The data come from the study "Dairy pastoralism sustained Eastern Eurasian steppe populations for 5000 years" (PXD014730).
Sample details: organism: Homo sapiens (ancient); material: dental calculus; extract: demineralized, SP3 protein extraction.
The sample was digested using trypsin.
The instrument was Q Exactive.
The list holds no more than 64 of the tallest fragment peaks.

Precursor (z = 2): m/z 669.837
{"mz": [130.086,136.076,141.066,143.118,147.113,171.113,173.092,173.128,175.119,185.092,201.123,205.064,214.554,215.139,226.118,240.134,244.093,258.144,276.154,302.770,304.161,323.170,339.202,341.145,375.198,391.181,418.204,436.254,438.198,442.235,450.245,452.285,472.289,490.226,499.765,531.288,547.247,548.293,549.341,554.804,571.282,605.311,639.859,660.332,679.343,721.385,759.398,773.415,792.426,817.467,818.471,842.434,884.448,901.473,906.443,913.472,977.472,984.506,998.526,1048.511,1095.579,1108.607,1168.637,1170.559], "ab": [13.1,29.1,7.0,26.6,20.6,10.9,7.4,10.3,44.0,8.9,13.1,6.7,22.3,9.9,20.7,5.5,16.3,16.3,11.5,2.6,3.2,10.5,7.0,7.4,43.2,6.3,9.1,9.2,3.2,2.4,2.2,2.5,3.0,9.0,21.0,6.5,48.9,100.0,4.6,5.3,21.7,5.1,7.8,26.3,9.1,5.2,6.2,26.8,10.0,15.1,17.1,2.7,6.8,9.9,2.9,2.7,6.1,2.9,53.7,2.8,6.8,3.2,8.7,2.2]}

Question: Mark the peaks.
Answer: 175.12 = y1 | 304.16 = y2 | 375.20 = y3 | 490.23 = y4 | 547.25 = y5 | 660.33 = y6 | 773.42 = y7 | 901.47 = y8 | 998.53 = y9 | 499.77 = y9++ | 1095.58 = y10 | 548.29 = y10++ | 244.09 = b3 | 341.15 = b4 | 438.20 = b5 | 679.34 = b7 | 792.43 = b8 | 884.45 = y8-NH3 | 442.24 = y8-H2O++ | 143.12 = IG-CO internal | 171.11 = IG internal | 226.12 = PQ internal | 323.17 = PPQ internal | 339.20 = PQL internal | 436.25 = PPQL internal | 452.29 = PQLI internal | 549.34 = PPQLI internal

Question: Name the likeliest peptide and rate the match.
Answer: AGDPPQLIGDAER
Certainty: very high, 99%
Also possible: n/a

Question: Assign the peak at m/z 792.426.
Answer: The ion b8 accounts for m/z 792.426: the first 8 residues (AGDPPQLI), charge 1+.